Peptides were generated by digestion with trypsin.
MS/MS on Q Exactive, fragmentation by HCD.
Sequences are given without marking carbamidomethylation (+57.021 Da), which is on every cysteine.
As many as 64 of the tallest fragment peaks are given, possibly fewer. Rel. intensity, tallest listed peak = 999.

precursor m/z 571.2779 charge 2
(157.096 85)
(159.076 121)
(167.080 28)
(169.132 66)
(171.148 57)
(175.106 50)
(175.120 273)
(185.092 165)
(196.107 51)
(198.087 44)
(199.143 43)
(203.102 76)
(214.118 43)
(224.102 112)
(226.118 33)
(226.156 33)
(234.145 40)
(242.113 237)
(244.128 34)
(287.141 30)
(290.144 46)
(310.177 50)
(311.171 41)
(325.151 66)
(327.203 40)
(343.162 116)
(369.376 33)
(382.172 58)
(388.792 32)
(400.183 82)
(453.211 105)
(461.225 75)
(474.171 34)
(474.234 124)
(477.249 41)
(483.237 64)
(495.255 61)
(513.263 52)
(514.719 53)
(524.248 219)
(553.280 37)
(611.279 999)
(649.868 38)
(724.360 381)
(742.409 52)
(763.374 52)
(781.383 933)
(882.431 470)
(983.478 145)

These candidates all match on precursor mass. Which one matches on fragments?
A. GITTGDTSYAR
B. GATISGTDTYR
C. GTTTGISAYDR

GTTTGISAYDR, choice C. Number of matched b and y ions: 1 for A, 2 for B and 10 for C.

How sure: very strong, 99%
Annotated peaks: 159.076: b2, 175.106: internal TT-CO, 175.120: y1, 185.092: internal TT-H2O, 203.102: internal TT, 242.113: b3-H2O, 290.144: y2, 343.162: b4-H2O, 400.183: b5-H2O, 453.211: y3, 483.237: y9-H2O 2+, 513.263: b6-H2O, 524.248: y4, 611.279: y5, 724.360: y6, 763.374: y7-H2O, 781.383: y7, 882.431: y8, 983.478: y9